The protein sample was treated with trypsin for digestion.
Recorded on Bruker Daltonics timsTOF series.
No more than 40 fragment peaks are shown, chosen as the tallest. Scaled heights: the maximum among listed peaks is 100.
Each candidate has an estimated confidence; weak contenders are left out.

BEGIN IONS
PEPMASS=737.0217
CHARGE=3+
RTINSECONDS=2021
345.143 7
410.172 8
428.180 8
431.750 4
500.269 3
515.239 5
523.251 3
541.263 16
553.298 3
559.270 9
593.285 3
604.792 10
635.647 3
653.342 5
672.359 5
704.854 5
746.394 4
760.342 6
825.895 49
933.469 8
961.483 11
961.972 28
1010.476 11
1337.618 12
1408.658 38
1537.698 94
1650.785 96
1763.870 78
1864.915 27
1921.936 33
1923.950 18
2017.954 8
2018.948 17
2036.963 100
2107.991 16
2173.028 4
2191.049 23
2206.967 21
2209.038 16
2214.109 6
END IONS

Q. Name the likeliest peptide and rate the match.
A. {"TADGTLIEAEAC(cam)DVGFREVR": "confident"}

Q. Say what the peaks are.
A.
431.750	y7^2
604.792	y10^2 +AC(cam)D
1337.618	y11 +E
1408.658	y12 +A
1537.698	y13 +E
1650.785	y14 +I
825.895	y14^2
1763.870	y15 +L
1864.915	y16 +T
1921.936	y17 +G
2036.963	y18 +D
2107.991	y19 +A
345.143	b4
559.270	b6 +TL
672.359	b7 +I
746.394	y6-NH3
760.342	y13-H2O^2
2018.948	y18-H2O
1010.476	y18-NH3^2
428.180	b5-H2O
541.263	b6-H2O
2209.038	precursor

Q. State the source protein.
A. Beta-galactosidase (lacZ, Q8X685, Escherichia coli), residues 318 to 337.